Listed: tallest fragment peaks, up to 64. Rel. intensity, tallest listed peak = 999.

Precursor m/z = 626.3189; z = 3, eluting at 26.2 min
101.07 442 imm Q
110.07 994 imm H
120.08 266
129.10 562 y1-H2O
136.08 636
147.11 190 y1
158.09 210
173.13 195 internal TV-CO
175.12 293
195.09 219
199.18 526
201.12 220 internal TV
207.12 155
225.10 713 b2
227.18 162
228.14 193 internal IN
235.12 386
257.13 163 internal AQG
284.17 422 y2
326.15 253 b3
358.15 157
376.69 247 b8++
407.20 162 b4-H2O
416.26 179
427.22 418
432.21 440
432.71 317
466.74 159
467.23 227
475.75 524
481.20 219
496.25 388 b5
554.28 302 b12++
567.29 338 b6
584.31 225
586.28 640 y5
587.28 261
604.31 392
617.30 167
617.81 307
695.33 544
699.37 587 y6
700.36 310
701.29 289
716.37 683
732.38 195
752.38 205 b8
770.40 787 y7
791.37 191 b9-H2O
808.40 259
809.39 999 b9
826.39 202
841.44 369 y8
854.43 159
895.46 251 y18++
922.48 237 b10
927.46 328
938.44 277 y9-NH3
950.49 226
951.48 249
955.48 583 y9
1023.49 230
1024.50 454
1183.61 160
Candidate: SHTVAAQGGINAALGNMHK, probability 0.90
Mods: none | Elemental formula: C78H129N27O25S | Calculated monoisotopic mass: 1875.9374 Da | Bond coverage: 14 of 18 | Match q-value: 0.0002 | Protein match: Succinate dehydrogenase [ubiquinone] flavoprotein subunit, mitochondrial (SDH1, Q00711) | Residues: 89-107 | Protein's organism: Saccharomyces cerevisiae

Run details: The sample comes from Saccharomyces cerevisiae. Sample details: material: mitochondria; genotype: fmp40 deletion; method: Orbitrap Exploris 480, DDA positive mode. Proteins were cut into peptides with trypsin. Tandem mass spectra were obtained by HCD.